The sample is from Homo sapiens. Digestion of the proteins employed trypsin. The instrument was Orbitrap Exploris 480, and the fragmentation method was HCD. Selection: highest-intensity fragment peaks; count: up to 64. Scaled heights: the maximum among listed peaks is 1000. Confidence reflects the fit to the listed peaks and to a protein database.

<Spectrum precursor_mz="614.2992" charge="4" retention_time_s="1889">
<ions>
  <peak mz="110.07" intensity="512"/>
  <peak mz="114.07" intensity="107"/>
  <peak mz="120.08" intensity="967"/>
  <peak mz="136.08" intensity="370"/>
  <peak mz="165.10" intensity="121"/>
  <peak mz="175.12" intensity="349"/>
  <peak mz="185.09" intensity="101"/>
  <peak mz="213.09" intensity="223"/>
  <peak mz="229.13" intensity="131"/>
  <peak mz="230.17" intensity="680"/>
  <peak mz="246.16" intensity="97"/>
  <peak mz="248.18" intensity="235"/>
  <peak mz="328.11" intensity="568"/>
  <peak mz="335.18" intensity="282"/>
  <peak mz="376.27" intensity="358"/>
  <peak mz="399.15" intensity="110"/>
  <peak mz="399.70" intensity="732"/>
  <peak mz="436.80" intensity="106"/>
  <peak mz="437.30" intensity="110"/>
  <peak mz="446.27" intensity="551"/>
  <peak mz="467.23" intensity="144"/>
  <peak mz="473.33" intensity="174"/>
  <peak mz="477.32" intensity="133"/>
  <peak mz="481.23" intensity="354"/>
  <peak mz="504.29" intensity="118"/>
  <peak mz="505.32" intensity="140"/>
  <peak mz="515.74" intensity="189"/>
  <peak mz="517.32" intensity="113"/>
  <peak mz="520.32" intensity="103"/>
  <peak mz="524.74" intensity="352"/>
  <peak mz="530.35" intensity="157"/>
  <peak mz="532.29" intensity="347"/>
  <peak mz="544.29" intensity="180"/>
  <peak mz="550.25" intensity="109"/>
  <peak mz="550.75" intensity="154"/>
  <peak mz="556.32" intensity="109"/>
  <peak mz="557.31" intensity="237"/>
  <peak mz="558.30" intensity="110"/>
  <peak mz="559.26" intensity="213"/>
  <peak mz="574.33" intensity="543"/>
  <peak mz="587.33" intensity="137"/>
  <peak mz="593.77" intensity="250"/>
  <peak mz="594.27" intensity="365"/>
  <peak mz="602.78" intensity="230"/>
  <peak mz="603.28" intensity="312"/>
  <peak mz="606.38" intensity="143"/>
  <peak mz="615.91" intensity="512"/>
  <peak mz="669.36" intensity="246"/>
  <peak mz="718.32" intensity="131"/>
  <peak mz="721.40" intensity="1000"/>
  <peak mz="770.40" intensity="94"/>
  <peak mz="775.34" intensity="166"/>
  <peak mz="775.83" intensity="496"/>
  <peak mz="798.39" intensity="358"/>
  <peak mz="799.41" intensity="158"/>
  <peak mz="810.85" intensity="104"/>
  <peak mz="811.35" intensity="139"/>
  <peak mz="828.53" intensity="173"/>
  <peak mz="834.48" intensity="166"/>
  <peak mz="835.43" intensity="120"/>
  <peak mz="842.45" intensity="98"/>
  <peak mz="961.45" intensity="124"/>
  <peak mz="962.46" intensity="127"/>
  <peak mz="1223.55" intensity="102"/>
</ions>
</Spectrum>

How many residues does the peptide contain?
21 residues long.

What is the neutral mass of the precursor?
2453.168 Da, calculated as (m/z − 1.00728) × 4.

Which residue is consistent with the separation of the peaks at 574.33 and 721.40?
The spacing of 147.07 matches phenylalanine (F), whose residue mass is 147.07.

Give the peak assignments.
110.07 immonium H | 120.08 immonium F | 136.08 immonium Y | 175.12 y1 | 185.09 int. SP | 213.09 int. PD | 229.13 y2-NH3 | 230.17 intact tag | 246.16 y2 | 328.11 int. PDD | 335.18 b5^2 | 399.15 int. PDDA | 399.70 b6^2 | 446.27 y4 | 481.23 b7^2 | 515.74 b8-H2O^2 | 524.74 b8^2 | 532.29 b4 | 556.32 y5-H2O | 557.31 y5-NH3 | 559.26 b9-H2O^2 | 574.33 y5 | 602.78 b10-H2O^2 | 603.28 b10-H2O^2 isotope | 669.36 b5 | 721.40 y6 | 770.40 a6 | 775.34 b13^2 | 798.39 b6 | 810.85 b14^2 | 811.35 b14^2 isotope | 834.48 y7 | 961.45 b7 | 962.46 b7 isotope

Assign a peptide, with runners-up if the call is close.
- (tmt)-SGSAHEYSSSPDDAIFQSLAR | near certain

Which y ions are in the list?
y1, y2, y4, y5, y6 and y7.